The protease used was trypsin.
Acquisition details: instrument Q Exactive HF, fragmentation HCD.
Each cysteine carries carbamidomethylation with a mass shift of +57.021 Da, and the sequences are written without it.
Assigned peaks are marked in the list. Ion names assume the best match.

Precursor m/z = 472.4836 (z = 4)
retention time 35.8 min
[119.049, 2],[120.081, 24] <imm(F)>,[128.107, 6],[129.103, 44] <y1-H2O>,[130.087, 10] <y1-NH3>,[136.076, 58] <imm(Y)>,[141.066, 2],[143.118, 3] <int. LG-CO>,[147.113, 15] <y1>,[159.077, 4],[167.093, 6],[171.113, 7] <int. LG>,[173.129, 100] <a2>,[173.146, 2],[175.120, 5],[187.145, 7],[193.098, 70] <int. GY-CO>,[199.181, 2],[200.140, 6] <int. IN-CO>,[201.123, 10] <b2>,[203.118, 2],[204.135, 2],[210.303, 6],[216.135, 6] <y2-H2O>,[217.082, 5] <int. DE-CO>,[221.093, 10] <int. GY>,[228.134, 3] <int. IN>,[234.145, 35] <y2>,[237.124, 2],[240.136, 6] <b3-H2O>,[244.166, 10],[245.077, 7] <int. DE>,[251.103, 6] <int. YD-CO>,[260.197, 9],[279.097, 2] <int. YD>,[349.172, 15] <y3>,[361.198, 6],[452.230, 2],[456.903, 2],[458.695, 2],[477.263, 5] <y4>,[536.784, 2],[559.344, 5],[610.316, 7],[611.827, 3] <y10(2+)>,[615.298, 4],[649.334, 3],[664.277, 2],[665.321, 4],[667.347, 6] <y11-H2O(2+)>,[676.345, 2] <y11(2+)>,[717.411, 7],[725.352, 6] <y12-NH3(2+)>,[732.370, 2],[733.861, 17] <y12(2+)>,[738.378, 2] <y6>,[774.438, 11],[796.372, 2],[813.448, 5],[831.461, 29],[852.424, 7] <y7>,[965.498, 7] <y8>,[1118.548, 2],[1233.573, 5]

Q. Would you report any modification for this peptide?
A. Negative.

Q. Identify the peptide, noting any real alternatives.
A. SLGYDEEKINNFKDSK (near certain, 99%)